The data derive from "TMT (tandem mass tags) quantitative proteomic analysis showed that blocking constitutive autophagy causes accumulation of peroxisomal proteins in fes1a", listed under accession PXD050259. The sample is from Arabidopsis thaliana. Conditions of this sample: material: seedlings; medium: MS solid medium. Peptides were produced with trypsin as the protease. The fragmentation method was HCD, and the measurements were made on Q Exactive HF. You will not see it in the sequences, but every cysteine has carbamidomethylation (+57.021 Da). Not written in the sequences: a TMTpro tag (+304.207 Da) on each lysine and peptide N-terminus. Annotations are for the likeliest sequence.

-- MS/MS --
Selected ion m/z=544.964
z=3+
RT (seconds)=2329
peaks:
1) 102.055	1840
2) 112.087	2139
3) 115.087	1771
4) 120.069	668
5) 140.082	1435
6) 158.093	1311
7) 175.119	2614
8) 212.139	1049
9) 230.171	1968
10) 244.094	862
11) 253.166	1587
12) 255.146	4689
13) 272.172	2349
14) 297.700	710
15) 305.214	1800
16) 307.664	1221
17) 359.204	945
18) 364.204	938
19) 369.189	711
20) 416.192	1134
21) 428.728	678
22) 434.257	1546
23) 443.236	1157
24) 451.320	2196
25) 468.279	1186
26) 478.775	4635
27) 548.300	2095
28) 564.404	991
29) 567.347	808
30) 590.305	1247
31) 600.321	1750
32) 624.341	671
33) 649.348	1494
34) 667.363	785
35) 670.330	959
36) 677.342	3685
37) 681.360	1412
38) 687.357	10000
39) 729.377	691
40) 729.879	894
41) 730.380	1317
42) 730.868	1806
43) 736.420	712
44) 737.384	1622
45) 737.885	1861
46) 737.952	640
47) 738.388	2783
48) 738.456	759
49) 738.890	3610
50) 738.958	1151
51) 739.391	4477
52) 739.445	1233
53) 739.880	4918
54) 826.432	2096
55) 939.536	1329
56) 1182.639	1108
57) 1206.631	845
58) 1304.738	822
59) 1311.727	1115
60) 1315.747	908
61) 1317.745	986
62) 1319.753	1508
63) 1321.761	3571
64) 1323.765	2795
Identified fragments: Imm-E 102.055 | Imm-R-NH3 112.087 | y1-NH3 158.093 | y1 175.119 | y2-NH3 255.146 | y2 272.172 | cleaved tag 305.214 | y3-NH3 369.189 | int(PFGN) 416.192 | b1 434.257 | y4 443.236 | y8(2+) 478.775 | b2 548.300 | y5 590.305 | y10(2+) 600.321 | b8(2+) 624.341 | a3 649.348 | y6-NH3 670.330 | b3 677.342 | b9(2+) 681.360 | y6 687.357 | y7-NH3 826.432
Assignment: ENEIRPFGNPR
Reliability: 0.99
Mods: only the fixed ones; Bond coverage: 9 of 10; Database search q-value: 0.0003; Precursor neutral mass: 1631.870 Da; Order taken from the database: I4-R5